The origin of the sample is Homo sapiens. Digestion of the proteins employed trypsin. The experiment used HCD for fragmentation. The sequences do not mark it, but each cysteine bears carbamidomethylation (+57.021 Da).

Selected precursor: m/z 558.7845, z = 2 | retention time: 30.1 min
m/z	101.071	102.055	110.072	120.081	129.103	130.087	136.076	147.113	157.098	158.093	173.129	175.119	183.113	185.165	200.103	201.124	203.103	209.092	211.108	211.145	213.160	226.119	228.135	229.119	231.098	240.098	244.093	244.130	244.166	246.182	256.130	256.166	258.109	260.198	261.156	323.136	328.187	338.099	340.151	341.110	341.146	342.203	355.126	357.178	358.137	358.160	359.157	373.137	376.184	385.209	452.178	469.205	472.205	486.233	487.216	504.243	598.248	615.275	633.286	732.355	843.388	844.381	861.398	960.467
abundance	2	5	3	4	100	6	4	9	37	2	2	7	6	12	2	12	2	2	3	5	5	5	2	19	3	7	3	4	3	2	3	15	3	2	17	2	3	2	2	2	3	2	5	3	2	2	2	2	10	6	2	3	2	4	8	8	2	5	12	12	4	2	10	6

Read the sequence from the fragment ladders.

The precursor is at m/z 558.7845, its charge is 2+, and its neutral mass is 1115.554 Da.

y series, reading in from the C-terminus, initial value water plus a proton (19.018):
y1 147.113: +128.095 = K
y2 261.156: +114.043 = N
y3 376.184: +115.028 = D
y4 504.243: +128.059 = Q
y5 633.286: +129.043 = E
y6 732.355: +99.069 = V
y7 861.398: +129.043 = E
y8 960.467: +99.069 = V
Beyond the last y ion, up to the whole peptide (MH+): 156.09 = maybe R, or G + V; order not shown

b series | from N-terminus | start H+ (1.007):
b? 157.098: +156.091 = maybe R, or G + V; order not shown
b? 256.166: +99.068 = V
b? 385.209: +129.043 = E

These steps get as far as [156.091 Da]VEVEQDNK, leaving the gaps open.

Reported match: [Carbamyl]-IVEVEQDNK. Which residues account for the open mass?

156.091 = [Carbamyl]-I (calculated 156.090)
Calculated mass 1115.546 Da; observed 1115.554 Da.

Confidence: 0.99
Fragment assignments: y1 at 147.113; y2 at 261.156; y3 at 376.184; y4 at 504.243; y5 at 633.286; y6 at 732.355; y7 at 861.398; y8 at 960.467; b1 at 157.098; b2 at 256.166; b3 at 385.209; y1-NH3 at 130.087; y2-NH3 at 244.130; y3-NH3 at 359.157; y4-H2O at 486.233; y4-NH3 at 487.216; y5-H2O at 615.275; y7-H2O at 843.388; a1 at 129.103; int(VE-CO) at 201.124; int(VE-H2O) at 211.108; int(VE) at 229.119; int(EQ-H2O) at 240.098; int(QD) at 244.093; int(EQ) at 258.109; int(VEV) at 328.187; int(EVE-H2O) at 340.151; int(EQD-H2O) at 355.126; int(VEQ) at 357.178; int(QDN) at 358.137; int(EVE) at 358.160; int(EQD) at 373.137; int(VEQD) at 472.205; imm Q at 101.071; imm E at 102.055